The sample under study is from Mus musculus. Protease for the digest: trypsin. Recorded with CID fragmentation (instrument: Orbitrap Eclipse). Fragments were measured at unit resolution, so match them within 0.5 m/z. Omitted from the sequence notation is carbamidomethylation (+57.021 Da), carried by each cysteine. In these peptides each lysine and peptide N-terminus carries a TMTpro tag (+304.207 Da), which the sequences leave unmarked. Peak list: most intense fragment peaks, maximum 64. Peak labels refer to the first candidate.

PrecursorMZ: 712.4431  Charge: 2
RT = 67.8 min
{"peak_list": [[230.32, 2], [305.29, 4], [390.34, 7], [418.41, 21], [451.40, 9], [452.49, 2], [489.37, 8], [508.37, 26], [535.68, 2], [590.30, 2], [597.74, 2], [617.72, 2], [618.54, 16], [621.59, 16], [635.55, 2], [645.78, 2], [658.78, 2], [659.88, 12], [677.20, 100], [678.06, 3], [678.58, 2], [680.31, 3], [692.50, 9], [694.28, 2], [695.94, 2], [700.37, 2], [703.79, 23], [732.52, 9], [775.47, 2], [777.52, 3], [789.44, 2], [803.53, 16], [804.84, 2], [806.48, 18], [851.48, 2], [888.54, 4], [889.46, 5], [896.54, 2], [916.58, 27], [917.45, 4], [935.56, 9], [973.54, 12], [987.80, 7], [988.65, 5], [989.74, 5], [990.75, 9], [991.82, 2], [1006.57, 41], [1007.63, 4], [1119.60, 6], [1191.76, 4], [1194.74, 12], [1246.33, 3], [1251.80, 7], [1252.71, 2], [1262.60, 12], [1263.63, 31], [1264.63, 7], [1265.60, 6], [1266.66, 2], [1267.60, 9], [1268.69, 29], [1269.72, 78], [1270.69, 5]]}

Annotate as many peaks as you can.
390.34 a1
418.41 b1
451.40 y1
452.49 y1 iso1
489.37 b2
508.37 y2
618.54 b3
621.59 y3
692.50 y4
703.79 precursor-H2O++
732.52 b4
803.53 b5
806.48 y5
888.54 a6
916.58 b6
917.45 b6 iso1
935.56 y6
973.54 b7
989.74 y7-NH3
1006.57 y7
1007.63 y7 iso1

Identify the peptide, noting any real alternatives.
IAENALGK (99%)

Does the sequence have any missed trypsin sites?
Count: 0.

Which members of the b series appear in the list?
b1, b2, b3, b4, b5, b6 and b7.